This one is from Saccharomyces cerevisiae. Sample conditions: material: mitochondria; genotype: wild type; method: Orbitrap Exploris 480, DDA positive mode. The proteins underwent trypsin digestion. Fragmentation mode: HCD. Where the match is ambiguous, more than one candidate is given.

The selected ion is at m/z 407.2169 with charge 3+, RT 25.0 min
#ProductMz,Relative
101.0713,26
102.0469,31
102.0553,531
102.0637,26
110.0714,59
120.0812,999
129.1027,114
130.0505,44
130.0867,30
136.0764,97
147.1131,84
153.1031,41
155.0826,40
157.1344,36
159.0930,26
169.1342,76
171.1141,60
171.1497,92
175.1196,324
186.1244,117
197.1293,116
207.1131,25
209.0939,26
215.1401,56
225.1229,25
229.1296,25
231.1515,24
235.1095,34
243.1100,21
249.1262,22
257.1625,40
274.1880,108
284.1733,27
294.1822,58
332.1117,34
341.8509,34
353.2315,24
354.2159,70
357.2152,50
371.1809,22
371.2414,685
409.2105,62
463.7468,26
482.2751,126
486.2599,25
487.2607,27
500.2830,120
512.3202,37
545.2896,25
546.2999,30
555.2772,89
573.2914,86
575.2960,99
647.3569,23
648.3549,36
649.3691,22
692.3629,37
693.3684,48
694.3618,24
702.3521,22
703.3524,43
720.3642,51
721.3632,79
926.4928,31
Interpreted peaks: y1 +R = 175.1196; y2 +V = 274.1880; y3 +P = 371.2414; y3++ = 186.1244; y4 +E = 500.2830; y5 +F = 647.3569; b3 +KLD = 357.2152; b4 +E = 486.2599; b5 +S = 573.2914; b6 +F = 720.3642; y2-NH3 = 257.1625; y3-H2O = 353.2315; y3-NH3 = 354.2159; y4-H2O = 482.2751; b5-H2O = 555.2772; b6-H2O = 702.3521; a6 = 692.3629; PV-CO internal = 169.1342; PV internal = 197.1293; SF-CO internal = 207.1131; SF internal = 235.1095; DES internal = 332.1117; immonium E = 102.0553; immonium F = 120.0812
Proposed peptides:
1. KLDESFEPVR - 99%
Modified residues: none | Calculated monoisotopic mass: 1218.6245 Da | Intensity explained: 69% | Bond coverage: 7 of 9 | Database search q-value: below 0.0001 | Species: Saccharomyces cerevisiae | Measured neutral mass: 1218.629 Da | Residues the ladder does not order: K1-D3